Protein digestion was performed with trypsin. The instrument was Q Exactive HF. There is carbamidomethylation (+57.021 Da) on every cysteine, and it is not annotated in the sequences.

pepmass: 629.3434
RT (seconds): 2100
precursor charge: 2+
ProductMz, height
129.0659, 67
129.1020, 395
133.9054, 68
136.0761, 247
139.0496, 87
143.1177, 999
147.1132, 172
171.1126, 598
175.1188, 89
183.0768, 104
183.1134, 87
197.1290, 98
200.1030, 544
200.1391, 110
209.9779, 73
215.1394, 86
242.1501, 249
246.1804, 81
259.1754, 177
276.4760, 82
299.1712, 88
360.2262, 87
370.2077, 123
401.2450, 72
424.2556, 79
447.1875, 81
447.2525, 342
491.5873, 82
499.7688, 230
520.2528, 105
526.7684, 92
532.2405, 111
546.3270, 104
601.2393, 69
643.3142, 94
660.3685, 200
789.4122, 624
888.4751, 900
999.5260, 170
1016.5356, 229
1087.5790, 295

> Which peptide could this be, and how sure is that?
GIAQVENVSNVK, probability 0.99

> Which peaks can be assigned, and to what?
129.1020: y1-H2O; 143.1177: a2; 147.1132: y1; 171.1126: b2; 200.1030: internal AQ; 242.1501: b3; 246.1804: y2; 299.1712: internal AQV; 360.2262: y3; 370.2077: b4; 447.2525: y4; 499.7688: y9-H2O²⁺; 546.3270: y5; 660.3685: y6; 789.4122: y7; 888.4751: y8; 999.5260: y9-NH3; 1016.5356: y9; 1087.5790: y10

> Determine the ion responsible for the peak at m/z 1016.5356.
m/z 1016.5356 is due to y9, that is, the last 9 residues (QVENVSNVK), charge 1+.